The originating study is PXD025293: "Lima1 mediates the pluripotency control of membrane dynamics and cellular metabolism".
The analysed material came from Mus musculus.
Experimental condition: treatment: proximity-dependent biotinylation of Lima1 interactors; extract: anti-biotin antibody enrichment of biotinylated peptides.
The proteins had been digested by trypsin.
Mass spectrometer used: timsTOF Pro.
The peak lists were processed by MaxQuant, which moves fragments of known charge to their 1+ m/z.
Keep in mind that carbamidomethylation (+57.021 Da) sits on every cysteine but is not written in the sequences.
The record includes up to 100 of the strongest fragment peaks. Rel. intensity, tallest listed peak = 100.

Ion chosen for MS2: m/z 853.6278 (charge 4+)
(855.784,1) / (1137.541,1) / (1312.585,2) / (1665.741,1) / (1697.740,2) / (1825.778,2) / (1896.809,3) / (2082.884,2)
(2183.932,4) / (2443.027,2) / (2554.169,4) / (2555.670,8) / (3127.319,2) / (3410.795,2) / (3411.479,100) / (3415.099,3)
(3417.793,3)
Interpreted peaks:
- y(12), 1665.74
- y(13), 1825.78
- y(14), 1896.81
- y(15), 2082.88
- y(16), 2183.93
- y(18), 2443.03
- y(24), 3127.32
- precursor, 3411.48
Candidates:
#1 QRPQTWGDCVTWACHHWHTQYCNNIR (strong, 90%)
Molecular formula: C147H207N49O41S3
Theoretical neutral mass: 3410.4781 Da
Intensity explained: 81%
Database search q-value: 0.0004
Source protein: Ubiquitin-like modifier-activating enzyme 1 (Uba1, Q02053)
Position in protein: 698-723
Species: Mus musculus
Peptide ends: one end was not made by the enzyme
Stretches of unproven order: Q1-R2, P3-D8, C9-V10, H15-R26